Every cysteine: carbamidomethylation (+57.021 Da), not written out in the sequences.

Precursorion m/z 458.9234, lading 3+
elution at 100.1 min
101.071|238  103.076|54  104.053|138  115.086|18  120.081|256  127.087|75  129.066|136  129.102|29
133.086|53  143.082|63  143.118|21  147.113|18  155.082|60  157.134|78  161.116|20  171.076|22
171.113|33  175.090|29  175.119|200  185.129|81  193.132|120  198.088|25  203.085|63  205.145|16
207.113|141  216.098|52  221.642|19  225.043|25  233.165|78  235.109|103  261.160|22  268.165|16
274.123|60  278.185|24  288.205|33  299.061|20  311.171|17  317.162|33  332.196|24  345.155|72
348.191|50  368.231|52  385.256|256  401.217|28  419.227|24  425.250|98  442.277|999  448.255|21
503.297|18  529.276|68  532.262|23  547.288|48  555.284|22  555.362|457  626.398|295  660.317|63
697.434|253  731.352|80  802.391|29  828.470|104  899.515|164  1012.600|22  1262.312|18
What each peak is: 175.119 = y1 +R, 288.205 = y2 +L, 385.256 = y3 +P, 193.132 = y3++, 442.277 = y4 +G, 221.642 = y4++, 555.362 = y5 +L, 278.185 = y5++, 626.398 = y6 +A, 697.434 = y7 +A, 828.470 = y8 +M, 899.515 = y9 +A, 1012.600 = y10 +I, 129.066 = b2 +GA, 216.098 = b3 +S, 547.288 = b6 +FIA, 368.231 = y3-NH3, 425.250 = y4-NH3, 198.088 = b3-H2O, 345.155 = b4-H2O, 529.276 = b6-H2O, 660.317 = b7-H2O, 731.352 = b8-H2O, 802.391 = b9-H2O, 101.071 = a2, 115.086 = AA-CO internal, 127.087 = GP-CO internal, 143.082 = AA internal, 143.118 = LG-CO internal, 155.082 = GP internal, 157.134 = IA-CO internal, 171.113 = LG internal, 175.090 = AM-CO internal, 185.129 = IA internal, 203.085 = AM internal, 207.113 = SF-CO internal, 233.165 = FI-CO internal, 235.109 = SF internal, 261.160 = FI internal, 268.165 = LGP internal, 274.123 = AMA internal, 332.196 = FIA internal, 348.191 = SFI internal, 419.227 = ASFI internal, 104.053 = imm M, 120.081 = imm F
Best match: GASFIAMAALGPLR (confident, 99%)
Formula: C62H103N17O16S
Calculated mass: 1373.7489 Da
Precursor error: -0.4 ppm
Intensity explained: 92%
Bonds covered: 12 of 13
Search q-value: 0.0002
Measured neutral mass: 1373.748 Da
Residues the ladder does not order: G1-A2

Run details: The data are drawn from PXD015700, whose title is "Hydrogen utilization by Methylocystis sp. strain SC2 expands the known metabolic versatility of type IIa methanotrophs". Sample organism: Methylocystis hydrogenophila. Sample details: strain: SC2; material: cells. enzyme=trypsin. The measurements were made on Q Exactive.